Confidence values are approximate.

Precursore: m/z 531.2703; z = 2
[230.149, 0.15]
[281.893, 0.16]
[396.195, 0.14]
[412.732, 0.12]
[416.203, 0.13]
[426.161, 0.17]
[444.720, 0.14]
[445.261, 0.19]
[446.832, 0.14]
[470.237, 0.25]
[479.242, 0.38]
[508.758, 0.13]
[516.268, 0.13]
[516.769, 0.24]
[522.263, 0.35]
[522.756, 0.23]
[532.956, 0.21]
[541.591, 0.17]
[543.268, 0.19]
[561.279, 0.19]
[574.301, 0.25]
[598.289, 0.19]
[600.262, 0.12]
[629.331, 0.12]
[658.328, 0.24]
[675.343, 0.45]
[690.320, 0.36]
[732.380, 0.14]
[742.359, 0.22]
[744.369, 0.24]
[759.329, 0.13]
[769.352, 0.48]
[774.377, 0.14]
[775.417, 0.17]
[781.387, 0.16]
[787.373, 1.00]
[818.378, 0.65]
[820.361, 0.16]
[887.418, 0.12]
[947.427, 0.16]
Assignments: 445.26 = y3 | 574.30 = y4 | 675.34 = y5 | 887.42 = b7 | 658.33 = y5-NH3 | 787.37 = y6-NH3 | 230.15 = a2 | 522.26 = p-H2O^2 | 522.76 = p-NH3^2
Possible sequences:
1. [Carbamidomethyl]-SLETENRR: leaning
Precursor neutral mass: 1060.526 Da

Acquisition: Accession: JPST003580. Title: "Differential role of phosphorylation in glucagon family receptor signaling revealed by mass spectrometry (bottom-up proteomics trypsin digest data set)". Biological source: Homo sapiens. The study asks which C-terminal tail residues of glucagon-family class B1 GPCRs (GCGR, GIPR, GLP-1R) become phosphorylated after agonist stimulation. In this bottom-up dataset, HEK293-derived cells transiently expressing FLAG-tagged GCGR or GIPR were stimulated for 10 min with 1 µM native peptide agonist or DMSO vehicle. In a further GCGR experiment, cells were treated with a biotinylated agonist or antagonist and the receptor was enriched on streptavidin. Receptors were immunoprecipitated or enriched and digested with trypsin for phosphopeptide quantification. Experimental condition: strain: FreeStyle 293-F; material: cells; treatment: vehicle (DMSO); time: 10 min. Protease used: trypsin.